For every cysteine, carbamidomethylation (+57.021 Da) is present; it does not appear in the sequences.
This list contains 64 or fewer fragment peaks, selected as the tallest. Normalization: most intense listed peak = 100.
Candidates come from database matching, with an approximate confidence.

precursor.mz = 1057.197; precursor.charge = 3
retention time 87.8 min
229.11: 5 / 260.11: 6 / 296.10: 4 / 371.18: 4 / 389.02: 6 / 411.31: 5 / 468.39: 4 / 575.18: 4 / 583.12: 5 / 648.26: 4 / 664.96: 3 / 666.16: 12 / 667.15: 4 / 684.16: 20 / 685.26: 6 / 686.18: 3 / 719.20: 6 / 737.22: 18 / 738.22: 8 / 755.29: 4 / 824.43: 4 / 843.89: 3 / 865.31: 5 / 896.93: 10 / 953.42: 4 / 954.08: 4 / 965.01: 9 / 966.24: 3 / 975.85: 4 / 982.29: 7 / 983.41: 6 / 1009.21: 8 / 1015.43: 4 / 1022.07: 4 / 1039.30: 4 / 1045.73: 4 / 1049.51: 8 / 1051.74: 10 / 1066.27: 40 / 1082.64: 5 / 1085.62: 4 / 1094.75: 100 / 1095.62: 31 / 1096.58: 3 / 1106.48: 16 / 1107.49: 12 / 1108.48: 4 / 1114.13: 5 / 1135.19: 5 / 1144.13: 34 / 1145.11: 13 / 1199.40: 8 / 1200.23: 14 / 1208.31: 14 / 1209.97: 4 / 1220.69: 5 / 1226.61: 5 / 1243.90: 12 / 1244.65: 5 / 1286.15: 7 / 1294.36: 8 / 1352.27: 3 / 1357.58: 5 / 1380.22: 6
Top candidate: (pyro)-QAIDGDTAQVGPQIGEHLHLPAVTYAEDIK
Assignment confidence: high
Bonds covered: 14 of 29
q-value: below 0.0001
Taxon: Filifactor alocis
Measured neutral mass: 3168.569 Da
Explained peaks: {"260.11": "y2", "296.10": "b3", "575.18": "y5", "583.12": "b6", "666.16": "b7-H2O", "684.16": "b7", "685.26": "b7 M+1", "737.22": "b8-H2O", "755.29": "b8", "865.31": "b9-H2O", "896.93": "y16^2+", "953.42": "y17^2+", "965.01": "b28-H2O^3+ or b28-NH3^3+", "975.85": "b19^2+", "982.29": "b10", "1009.21": "y9 or y18-NH3^2+", "1039.30": "b11", "1066.27": "y19^2+", "1094.75": "y20^2+", "1106.48": "y10", "1107.49": "y10 M+1", "1144.13": "y21^2+", "1199.40": "y22-NH3^2+ or y22-H2O^2+", "1208.31": "y22^2+", "1243.90": "y23^2+", "1294.36": "y24^2+", "1380.22": "y26^2+"}

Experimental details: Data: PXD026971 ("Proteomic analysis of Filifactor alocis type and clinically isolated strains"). The sample under study is from Filifactor alocis. The study compares the whole proteomes of a Filifactor alocis reference strain and nine clinical oral isolates by label-free quantification, in triplicate cultures per strain. Strains carrying the RTX toxin gene ftxA are compared with strains lacking it. Plate-grown cells (FAA, anaerobic, 3 days) suspended in PBS, digested with PreOmics iST kit; nano-LC C18 (EASY-Spray) 110 min gradient, Orbitrap Fusion DDA, HCD ion trap MS/MS; pooled reference sample for Progenesis label-free quantification. The sample: material: cells; medium: fastidious anaerobe agar; time: 3 days; extract: tryptic digest (PreOmics iST). Enzyme: trypsin. The instrument was Orbitrap Fusion, and the fragmentation method was HCD. Fragment tolerance: 0.5 m/z.